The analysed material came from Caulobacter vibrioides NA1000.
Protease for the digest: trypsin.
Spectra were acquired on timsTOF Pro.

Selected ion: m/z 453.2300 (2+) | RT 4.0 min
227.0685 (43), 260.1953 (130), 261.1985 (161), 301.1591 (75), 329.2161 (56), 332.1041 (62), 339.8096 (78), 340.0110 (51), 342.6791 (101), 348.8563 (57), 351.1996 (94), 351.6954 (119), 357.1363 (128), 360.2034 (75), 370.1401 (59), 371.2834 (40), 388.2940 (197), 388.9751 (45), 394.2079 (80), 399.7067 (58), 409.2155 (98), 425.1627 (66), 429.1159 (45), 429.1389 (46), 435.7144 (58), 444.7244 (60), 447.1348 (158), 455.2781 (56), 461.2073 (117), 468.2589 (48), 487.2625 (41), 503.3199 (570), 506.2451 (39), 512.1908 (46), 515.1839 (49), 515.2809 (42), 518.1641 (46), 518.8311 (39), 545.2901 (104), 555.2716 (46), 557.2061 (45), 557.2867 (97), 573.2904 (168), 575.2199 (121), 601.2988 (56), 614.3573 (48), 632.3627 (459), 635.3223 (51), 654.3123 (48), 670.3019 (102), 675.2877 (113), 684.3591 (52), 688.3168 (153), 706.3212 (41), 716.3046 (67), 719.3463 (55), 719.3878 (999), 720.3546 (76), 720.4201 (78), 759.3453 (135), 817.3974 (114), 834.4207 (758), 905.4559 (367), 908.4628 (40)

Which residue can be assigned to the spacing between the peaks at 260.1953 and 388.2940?
Taking the difference yields 128.0987, in agreement with lysine (K), residue mass 128.0950.

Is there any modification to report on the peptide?
The answer is no.

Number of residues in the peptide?
The peptide is 8 residues long.

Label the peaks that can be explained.
y2 (260.1953), y6-H2O 2+ (351.1996), y6 2+ (360.2034), y3 (388.2940), prec-NH3 2+ (444.7244), int(DSED) (447.1348), y4 (503.3199), b5 (518.1641), y5-H2O (614.3573), y5 (632.3627), y6 (719.3878), b7 (759.3453), y7-NH3 (817.3974), y7 (834.4207), prec (905.4559)

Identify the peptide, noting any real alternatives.
ADSEDKLK
Match probability: 0.99

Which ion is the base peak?
For m/z 719.3878, the assignment is y6: the last 6 residues (SEDKLK), charge 1+.

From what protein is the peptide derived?
Tetratricopeptide repeat family protein (CCNA_01396, A0A0H3C996), residues 552 to 559.